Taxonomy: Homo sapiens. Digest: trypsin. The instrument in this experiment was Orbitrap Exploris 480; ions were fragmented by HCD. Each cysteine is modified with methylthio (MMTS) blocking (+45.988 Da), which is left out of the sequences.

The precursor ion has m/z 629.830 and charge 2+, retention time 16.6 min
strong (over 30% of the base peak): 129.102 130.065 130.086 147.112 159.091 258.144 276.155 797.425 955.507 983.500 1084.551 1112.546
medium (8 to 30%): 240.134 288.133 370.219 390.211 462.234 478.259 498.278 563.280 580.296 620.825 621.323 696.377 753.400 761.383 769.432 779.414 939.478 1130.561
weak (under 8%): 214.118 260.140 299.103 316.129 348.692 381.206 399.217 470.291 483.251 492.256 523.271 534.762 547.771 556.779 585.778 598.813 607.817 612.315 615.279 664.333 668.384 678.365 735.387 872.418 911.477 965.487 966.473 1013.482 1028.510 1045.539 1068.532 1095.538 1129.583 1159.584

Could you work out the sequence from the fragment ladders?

A precursor at m/z 629.830 with charge 2+ means a neutral mass of 1257.645 Da.

y-ion series, C-terminus onward, starting at 19.018 (water plus a proton):
y1 147.112: +128.094 = K
y2 276.155: +129.043 = E
y3 462.234: +186.079 = W
y4 563.280: +101.046 = T
y5 664.333: +101.053 = T
y6 761.383: +97.050 = P
y8 1045.539: +284.156 = a gap consistent with Q + R
y9 1159.584: +114.045 = N
From the last y ion to the whole peptide (MH+): 99.07 = V

Stepping through the b ions from the N-terminus, beginning from a proton (1.007):
b2 214.118: +213.111 = a gap consistent with G + R, or N + V
b3 370.219: +156.101 = R
b4 498.278: +128.059 = Q
b6 696.377: +198.099 = a gap consistent with P + T
b7 797.425: +101.048 = T
b8 983.500: +186.075 = W
b9 1112.546: +129.046 = E
From the final b ion to the whole peptide (MH+ minus water): 128.10 = K

Match: VNRQPTTWEK, calculated mass 1257.647 Da.

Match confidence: 0.99
Identified fragments: y1-H2O = 129.102, y1-NH3 = 130.086, y1 = 147.112, imm. W = 159.091, b2 = 214.118, y2-H2O = 258.144, internal TW-CO = 260.140, y2 = 276.155, internal TW = 288.133, internal WE = 316.129, b6²⁺ = 348.692, b3 = 370.219, b7-H2O²⁺ = 390.211, b7²⁺ = 399.217, y3 = 462.234, b8-H2O²⁺ = 483.251, b8²⁺ = 492.256, b4 = 498.278, y8²⁺ = 523.271, b9-H2O²⁺ = 547.771, b9²⁺ = 556.779, y4 = 563.280, y9²⁺ = 580.296, internal PTTWE = 615.279, precursor-H2O²⁺ = 620.825, precursor-H2O²⁺ M+1 = 621.323, y5 = 664.333, a6 = 668.384, b6-H2O = 678.365, b6 = 696.377, y6 = 761.383, a7 = 769.432, b7-H2O = 779.414, b7 = 797.425, y7-NH3 = 872.418, a8 = 955.507, b8-H2O = 965.487, b8-NH3 = 966.473, b8 = 983.500, y8-NH3 = 1028.510, y8 = 1045.539, a9 = 1084.551, b9 = 1112.546, y9 = 1159.584